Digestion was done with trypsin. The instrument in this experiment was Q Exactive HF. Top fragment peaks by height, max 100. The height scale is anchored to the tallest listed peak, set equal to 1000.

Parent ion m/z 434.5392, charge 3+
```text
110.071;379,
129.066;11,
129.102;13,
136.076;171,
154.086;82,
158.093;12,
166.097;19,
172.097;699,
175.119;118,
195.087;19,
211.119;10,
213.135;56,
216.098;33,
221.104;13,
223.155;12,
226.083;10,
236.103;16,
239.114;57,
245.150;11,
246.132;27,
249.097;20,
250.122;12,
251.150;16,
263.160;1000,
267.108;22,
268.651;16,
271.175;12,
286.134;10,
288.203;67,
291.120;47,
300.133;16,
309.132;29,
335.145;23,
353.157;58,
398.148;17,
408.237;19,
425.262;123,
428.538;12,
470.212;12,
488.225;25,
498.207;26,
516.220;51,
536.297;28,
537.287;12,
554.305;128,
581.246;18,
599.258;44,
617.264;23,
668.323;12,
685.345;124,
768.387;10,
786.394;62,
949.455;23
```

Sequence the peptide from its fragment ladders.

Neutral precursor mass: 1300.596 Da, from m/z 434.5392 at charge 3+.

In the y series, reading runs from the C-terminus and begins at water plus a proton (19.018):
y1 175.119: +156.101 = R
y2 288.203: +113.084 = L/I
y3 425.262: +137.059 = H
y4 554.305: +129.043 = E
y5 685.345: +131.040 = M
y6 786.394: +101.049 = T
y7 949.455: +163.061 = Y
Remaining mass between the last y ion and MH+: 352.15 = a gap (residues unknown)

From the N-terminus, the b series, with one proton (1.007) as its origin:
b2 239.114: +238.107 = a gap (could be H + T, in either order)
b3 353.157: +114.043 = N
b4 516.220: +163.063 = Y
b5 617.264: +101.044 = T

Putting the steps together: {238.107}NYTMEHLR. This is not a full sequence. Leu and Ile weigh the same, so both are written L.

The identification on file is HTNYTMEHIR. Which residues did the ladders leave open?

- HT: calculated 238.107, observed 238.107
Total: 1300.598 Da calculated, 1300.596 Da from the precursor.

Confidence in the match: firm
Ions assigned: 110.07 imm H; 136.08 imm Y; 554.31 y_4; 685.35 y_5; 425.26 y_3; 175.12 y_1; 288.20 y_2; 786.39 y_6; 353.16 b_3; 239.11 b_2; 213.14 y_3^2; 516.22 b_4; 599.26 b_5-H2O; 216.10 internal TN; 536.30 y_4-H2O; 498.21 b_4-H2O; 488.23 a_4; 335.15 b_3-H2O; 617.26 b_5; 949.46 y_7; 267.11 internal EH; 249.10 internal EH-H2O; 408.24 y_3-NH3; 398.15 internal MEH; 300.13 b_5-H2O^2; 268.65 y_4-H2O^2; 251.15 internal HI; 221.10 b_2-H2O; 158.09 y_1-NH3; 428.54 precursor-H2O^3; 223.16 internal HI-CO; 271.18 y_2-NH3; 668.32 y_5-NH3; 768.39 y_6-H2O; 211.12 a_2